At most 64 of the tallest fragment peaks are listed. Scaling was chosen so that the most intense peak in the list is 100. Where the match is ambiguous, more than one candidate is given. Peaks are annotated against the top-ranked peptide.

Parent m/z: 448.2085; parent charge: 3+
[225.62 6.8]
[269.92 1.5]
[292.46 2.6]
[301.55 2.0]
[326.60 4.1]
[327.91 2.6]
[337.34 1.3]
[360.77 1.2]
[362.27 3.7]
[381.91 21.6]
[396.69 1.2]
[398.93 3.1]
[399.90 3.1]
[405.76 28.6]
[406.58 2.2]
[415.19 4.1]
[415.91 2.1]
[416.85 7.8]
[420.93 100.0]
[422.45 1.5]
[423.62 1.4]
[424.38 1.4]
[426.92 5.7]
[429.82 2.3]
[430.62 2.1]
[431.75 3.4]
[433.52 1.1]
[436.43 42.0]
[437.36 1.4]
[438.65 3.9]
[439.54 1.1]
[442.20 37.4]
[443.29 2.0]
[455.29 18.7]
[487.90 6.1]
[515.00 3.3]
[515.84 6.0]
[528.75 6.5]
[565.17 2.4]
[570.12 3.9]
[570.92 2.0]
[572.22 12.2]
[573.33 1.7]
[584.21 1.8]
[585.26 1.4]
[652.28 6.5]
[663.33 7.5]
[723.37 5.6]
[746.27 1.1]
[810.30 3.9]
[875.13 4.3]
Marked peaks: 565.17 = y4, 652.28 = y5 +S, 723.37 = y6 +A, 362.27 = y6++, 810.30 = y7 +S, 455.29 = y8++ +V, 528.75 = y9++ +M[+15.9949], 572.22 = y10++ +S, 381.91 = y10+++, 405.76 = y7++ or y11+++, 442.20 = precursor-H2O+++
Suggested sequence: QASM[+15.9949]VSASDM[+15.9949]KR
Match confidence: 99%
Modified residues: oxidation on M4 and oxidation on M10
Molecular formula: C51H91N17O21S2
Explained intensity: 37%
Measured neutral mass: 1341.604 Da
Order not shown by the fragments: Q1-A2, D9-R12

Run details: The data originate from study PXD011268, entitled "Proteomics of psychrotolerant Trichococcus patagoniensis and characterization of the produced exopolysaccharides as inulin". The origin of the sample is Trichococcus patagoniensis. Sample details: strain: DSM 18806T; material: cells; treatment: growth at 30 °C; extract: French press lysate, in-gel tryptic digest; fraction: gel slice d. Digestion: trypsin. Acquisition details: instrument LTQ Orbitrap, fragmentation CID. Expect fragment mass errors of up to 0.5 m/z.